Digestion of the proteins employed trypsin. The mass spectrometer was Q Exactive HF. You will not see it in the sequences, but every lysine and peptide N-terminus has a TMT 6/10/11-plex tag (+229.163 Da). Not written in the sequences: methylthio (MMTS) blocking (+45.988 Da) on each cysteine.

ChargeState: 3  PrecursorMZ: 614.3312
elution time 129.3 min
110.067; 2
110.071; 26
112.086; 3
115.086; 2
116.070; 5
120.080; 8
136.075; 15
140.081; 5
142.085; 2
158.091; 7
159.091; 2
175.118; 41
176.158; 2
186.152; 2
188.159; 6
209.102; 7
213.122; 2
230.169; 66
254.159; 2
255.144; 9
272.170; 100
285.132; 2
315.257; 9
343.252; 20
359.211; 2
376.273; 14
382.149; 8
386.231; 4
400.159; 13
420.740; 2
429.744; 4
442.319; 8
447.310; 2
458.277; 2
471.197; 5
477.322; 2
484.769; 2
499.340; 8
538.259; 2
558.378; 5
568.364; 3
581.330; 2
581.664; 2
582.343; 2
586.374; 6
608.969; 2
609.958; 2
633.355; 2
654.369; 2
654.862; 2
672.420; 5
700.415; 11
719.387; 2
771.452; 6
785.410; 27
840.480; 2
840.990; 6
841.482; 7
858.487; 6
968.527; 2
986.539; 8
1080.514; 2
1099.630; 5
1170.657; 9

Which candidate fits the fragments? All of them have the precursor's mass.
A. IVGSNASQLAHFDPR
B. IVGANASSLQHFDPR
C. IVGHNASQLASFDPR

A fits best. Matched b and y fragment ions: 14 for A, 8 for B and 7 for C.

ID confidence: 99%
Matched peaks: immonium H (110.07), immonium R-17 (112.09), immonium F (120.08), y1-17 (158.09), y1 (175.12), int. AH (209.10), cleaved tag (230.17), y2-18 (254.16), y2-17 (255.14), y2 (272.17), int. HF (285.13), a1 (315.26), b1 (343.25), int. HFD (400.16), b2 (442.32), int. AHFD (471.20), b3 (499.34), a4 (558.38), b4-18 (568.36), b4 (586.37), b11^2+ (654.37), a5 (672.42), b5 (700.42), b12-17^2+ (719.39), b6 (771.45), b13^2+ (785.41), b7-18 (840.48), b7 (858.49), b8-18 (968.53), b8 (986.54), b9 (1099.63), b10 (1170.66)